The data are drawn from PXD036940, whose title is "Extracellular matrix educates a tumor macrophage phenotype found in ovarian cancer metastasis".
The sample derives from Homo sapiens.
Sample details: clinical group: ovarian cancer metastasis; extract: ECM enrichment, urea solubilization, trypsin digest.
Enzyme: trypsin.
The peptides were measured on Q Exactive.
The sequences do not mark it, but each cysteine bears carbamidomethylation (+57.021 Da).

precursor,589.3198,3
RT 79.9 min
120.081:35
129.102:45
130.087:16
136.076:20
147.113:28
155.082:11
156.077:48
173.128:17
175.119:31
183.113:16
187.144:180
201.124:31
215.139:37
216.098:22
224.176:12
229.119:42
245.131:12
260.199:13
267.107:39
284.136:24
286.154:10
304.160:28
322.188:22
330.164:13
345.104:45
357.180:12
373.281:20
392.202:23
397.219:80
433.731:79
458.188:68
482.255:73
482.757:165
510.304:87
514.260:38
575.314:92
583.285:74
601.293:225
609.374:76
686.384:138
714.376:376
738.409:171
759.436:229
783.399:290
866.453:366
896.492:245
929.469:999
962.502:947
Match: ERVESLSQVEVILQH
How sure: secure
Chemical formula: C76H128N22O26; Theoretical neutral mass: 1764.9370 Da; Precursor mass error: +0.3 ppm; Bond coverage: 11 of 14; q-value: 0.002; Protein match: Laminin subunit beta-1 (LAMB1, P07942); Position in protein: 1549-1563; Species: Homo sapiens; Precursor neutral mass: 1764.938 Da; Order taken from the database: E1-R2, V3-E4, S7-Q8
Matched peaks: 156.08 is y1, 284.14 is y2, 397.22 is y3, 510.30 is y4, 609.37 is y5, 738.41 is y6, 286.15 is b2, 514.26 is b4, 601.29 is b5, 714.38 is b6, 929.47 is b8, 267.11 is y2-17, 583.29 is b5-18, 783.40 is b7-18, 392.20 is b7-18^2, 686.38 is a6, 173.13 is internal SL-28, 183.11 is internal SL-18, 201.12 is internal SL, 216.10 is internal SQ, 229.12 is internal VE, 330.16 is internal ESL